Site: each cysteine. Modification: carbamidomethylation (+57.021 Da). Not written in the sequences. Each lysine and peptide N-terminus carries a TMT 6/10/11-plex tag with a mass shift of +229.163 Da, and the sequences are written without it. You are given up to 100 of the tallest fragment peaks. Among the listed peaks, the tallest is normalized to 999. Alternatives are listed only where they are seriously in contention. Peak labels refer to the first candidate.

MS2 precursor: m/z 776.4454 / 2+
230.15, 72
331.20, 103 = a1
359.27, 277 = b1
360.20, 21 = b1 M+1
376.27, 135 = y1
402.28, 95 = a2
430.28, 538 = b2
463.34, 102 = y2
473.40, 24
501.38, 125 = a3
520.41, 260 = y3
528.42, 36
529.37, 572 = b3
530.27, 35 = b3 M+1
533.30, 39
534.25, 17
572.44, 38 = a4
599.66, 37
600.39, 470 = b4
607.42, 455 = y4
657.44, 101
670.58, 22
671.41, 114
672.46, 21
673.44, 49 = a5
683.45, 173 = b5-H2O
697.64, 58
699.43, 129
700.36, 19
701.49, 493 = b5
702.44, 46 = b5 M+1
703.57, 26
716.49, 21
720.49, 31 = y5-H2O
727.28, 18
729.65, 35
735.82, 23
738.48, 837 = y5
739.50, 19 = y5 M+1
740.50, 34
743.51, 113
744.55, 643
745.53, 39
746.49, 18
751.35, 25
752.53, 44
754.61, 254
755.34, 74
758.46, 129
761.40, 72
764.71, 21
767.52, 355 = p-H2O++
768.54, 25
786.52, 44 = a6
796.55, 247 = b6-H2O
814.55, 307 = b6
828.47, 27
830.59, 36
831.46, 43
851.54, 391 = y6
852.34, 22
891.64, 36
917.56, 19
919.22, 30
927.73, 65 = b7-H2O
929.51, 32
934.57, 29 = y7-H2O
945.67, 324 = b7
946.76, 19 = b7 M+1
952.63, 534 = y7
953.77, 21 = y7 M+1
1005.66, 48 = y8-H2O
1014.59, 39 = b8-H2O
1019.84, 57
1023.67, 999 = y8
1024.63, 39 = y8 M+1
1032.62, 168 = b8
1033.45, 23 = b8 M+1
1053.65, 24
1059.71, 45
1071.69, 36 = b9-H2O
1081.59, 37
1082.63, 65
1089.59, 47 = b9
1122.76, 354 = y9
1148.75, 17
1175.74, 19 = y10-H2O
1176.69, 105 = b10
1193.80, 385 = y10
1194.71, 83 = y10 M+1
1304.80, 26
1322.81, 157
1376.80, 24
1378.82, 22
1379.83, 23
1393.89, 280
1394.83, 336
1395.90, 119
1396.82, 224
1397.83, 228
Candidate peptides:
1. EAVATIMSGSK: almost certain, 99%
Modifications: only the fixed ones
Matched intensity: 69%
Protein match: Protein regulator of cytokinesis 1 (PRC1, O43663)
Precursor neutral mass: 1550.876 Da

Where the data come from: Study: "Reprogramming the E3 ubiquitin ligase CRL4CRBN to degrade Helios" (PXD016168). The sample analysed here came from Homo sapiens. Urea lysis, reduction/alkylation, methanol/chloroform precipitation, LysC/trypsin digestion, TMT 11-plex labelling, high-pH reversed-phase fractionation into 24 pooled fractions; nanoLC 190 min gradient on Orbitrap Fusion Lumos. The proteins underwent trypsin digestion. For these measurements the instrument was Orbitrap Fusion Lumos and fragmentation was done by CID. Fragment masses are of low resolution, good to about 0.5 m/z.